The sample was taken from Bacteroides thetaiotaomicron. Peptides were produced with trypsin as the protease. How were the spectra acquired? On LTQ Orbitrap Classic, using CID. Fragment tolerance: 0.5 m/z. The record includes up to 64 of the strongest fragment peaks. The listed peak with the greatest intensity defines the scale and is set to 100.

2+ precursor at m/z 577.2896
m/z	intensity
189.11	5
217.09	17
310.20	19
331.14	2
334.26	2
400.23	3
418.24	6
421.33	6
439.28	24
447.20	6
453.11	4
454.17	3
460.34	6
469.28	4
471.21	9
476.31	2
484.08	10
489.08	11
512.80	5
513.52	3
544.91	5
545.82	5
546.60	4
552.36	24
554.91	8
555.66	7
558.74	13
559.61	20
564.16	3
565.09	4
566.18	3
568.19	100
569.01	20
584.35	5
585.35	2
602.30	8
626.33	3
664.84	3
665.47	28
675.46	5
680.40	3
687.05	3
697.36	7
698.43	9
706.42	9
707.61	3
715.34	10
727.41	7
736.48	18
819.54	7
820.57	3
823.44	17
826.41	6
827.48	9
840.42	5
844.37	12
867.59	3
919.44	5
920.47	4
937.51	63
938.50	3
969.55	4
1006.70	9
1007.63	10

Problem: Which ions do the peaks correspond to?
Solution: 310.20 = y2 +YK; 439.28 = y3 +E; 552.36 = y4 +L; 665.47 = y5 +L; 736.48 = y6 +A; 823.44 = y7 +S; 937.51 = y8 +N; 469.28 = y8++; 217.09 = b2 +SE; 331.14 = b3 +N; 418.24 = b4 +S; 489.08 = b5 +A; 602.30 = b6 +L; 715.34 = b7 +L; 844.37 = b8 +E; 1007.63 = b9 +Y; 919.44 = y8-H2O; 400.23 = b4-H2O; 471.21 = b5-H2O; 584.35 = b6-H2O; 697.36 = b7-H2O; 698.43 = b7-NH3; 826.41 = b8-H2O; 827.48 = b8-NH3; 189.11 = a2; 568.19 = p-H2O++; 938.50 = y8 isotope

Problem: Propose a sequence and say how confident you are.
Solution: SENSALLEYK, confident, 99%

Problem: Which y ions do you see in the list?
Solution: y2, y3, y4, y5, y6, y7 and y8.

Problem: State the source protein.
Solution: Uncharacterized protein (GAN91_28065, A0A6I0SJI8), residues 138 to 147; the same sequence is also encoded elsewhere (other genes: 1).

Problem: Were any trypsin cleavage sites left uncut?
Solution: None.